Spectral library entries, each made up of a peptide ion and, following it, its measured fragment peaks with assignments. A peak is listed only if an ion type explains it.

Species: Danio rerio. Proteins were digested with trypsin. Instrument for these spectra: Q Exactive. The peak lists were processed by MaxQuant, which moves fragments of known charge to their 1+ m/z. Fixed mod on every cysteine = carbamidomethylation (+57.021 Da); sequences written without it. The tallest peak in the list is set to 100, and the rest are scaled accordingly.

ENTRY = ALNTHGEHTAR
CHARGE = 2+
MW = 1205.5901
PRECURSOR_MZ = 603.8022
   mass/charge      rel. int.     annotation
       102.055              6     E immonium
       110.071             28     H immonium
       157.133             45             a2
       175.119             34             y1
       185.128             23             b2
       198.087              5 internal NT-H2O
       216.098             11    internal NT
       228.135              6    internal LN
       299.171             13             b3
       329.183              6   internal LNT
       484.262             13             y4
       502.737              8       y9-H2O^2
       613.302              9             y5
       670.324             96             y6
       807.384            100             y7
       908.432             22             y8
      1005.454             25         y9-NH3
      1022.478             72             y9
      1135.561             37            y10
How sure: high, 99%

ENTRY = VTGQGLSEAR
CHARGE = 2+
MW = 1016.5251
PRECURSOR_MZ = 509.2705
   mass/charge      rel. int.     annotation
       101.071             15     Q immonium
       102.055              5     E immonium
       112.087              3 R-NH3 immonium
       141.066              3 internal TG-H2O
       158.092              7         y1-NH3
       159.076             12    internal TG
       173.128             47             a2
       175.119             32             y1
       183.113              7         b2-H2O
       186.087             10    internal GQ
       201.123             37             b2
       240.135             10         b3-H2O
       243.109              4   internal GQG
       246.156             24             y2
       258.146              5             b3
       287.134              6   internal TGQ
       375.198              4             y3
       450.733              3       y9-H2O^2
       462.230             30             y4
       575.315              9             y5
       632.335             72             y6
       742.383             10         y7-H2O
       743.370              5         y7-NH3
       760.394             12             y7
       800.388              8         y8-NH3
       817.415            100             y8
       901.435              3         y9-NH3
       918.464             36             y9
How sure: high, 99%

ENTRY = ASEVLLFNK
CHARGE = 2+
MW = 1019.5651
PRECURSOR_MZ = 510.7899
   mass/charge      rel. int.     annotation
       102.055             72     E immonium
       120.081             58     F immonium
       129.102             85         y1-H2O
       130.086             32         y1-NH3
       131.082             71             a2
       141.066             50         b2-H2O
       147.113             58             y1
       159.076             60             b2
       185.164             12 internal VL-CO
       189.087             25 internal SE-CO
       199.071             24 internal SE-H2O
       199.180             16 internal LL-CO
       201.123             58 internal EV-CO
       213.160             23    internal VL
       217.081             46    internal SE
       227.175             21    internal LL
       229.118             41    internal EV
       244.129             23         y2-NH3
       261.156            100             y2
       270.108             94         b3-H2O
       288.119             45             b3
       316.150             25   internal SEV
       324.190             15 internal EVL-H2O
       326.243             13   internal VLL
       342.199             15   internal EVL
       359.192             13             a4
       387.188             11             b4
       391.198             11         y3-NH3
       408.224            100             y3
       521.306             83             y4
       634.391             92             y5
       733.459             61             y6
       862.500             32             y7
How sure: high, 99%

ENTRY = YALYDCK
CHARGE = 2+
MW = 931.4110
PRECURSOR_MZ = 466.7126
   mass/charge      rel. int.     annotation
       129.102             17         y1-H2O
       130.086              9         y1-NH3
       133.043              3 C(cam) immonium
       136.076            100     Y immonium
       147.113             17             y1
       157.133             10 internal AL-CO
       185.128              4    internal AL
       207.113             35             a2
       235.107             19             b2
       289.135              4         y2-H2O
       290.117              3         y2-NH3
       307.143             33             y2
       422.170             12             y3
       585.232             15             y4
       698.317             18             y5
       769.353             14             y6
How sure: high, 99%

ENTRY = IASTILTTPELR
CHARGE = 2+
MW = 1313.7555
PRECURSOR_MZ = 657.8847
   mass/charge      rel. int.     annotation
       102.055              4     E immonium
       157.134             24             a2
       175.119             13             y1
       185.128             29             b2
       187.144              6 internal TI-CO
       197.129              5 internal TI-H2O
       199.180              5 internal IL-CO
       215.139             21    internal TI
       227.103              4    internal PE
       227.175              8    internal IL
       243.134              4    internal EL
       254.150              6         b3-H2O
       271.177              3         y2-NH3
       272.159              7             b3
       284.160              9 internal STI-H2O
       288.203             14             y2
       302.171              4   internal STI
       355.198             27         b4-H2O
       373.207             12             b4
       406.232              4       y7-H2O^2
       458.297              6             a5
       468.281             11         b5-H2O
       486.290              4             b5
       497.267              6         y4-NH3
       514.299             20             y4
       615.345             21             y5
       716.392             71             y6
       811.459              4         y7-H2O
       829.475            100             y7
       942.561             23             y8
      1043.613              8             y9
      1130.641             29            y10
      1201.668              8            y11
How sure: high, 99%

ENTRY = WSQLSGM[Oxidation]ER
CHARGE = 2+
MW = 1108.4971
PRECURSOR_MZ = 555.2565
   mass/charge      rel. int.     annotation
       101.071             40     Q immonium
       102.056              7     E immonium
       159.092            100     W immonium
       175.119             25             y1
       246.124              8             a2
       274.117              8             b2
       384.167             10         b3-H2O
       385.151              9         b3-NH3
       402.176              5             b3
       444.220              6       y4-CH4SO
       508.217             20             y4
       531.254             35       y5-CH4SO
       595.251             53             y5
       644.334             29       y6-CH4SO
       708.331             34             y6
       772.392             21       y7-CH4SO
       818.381             15         y7-H2O
       819.367              7         y7-NH3
       836.397             28             y7
       859.427             31       y8-CH4SO
       923.427             29             y8
How sure: high, 99%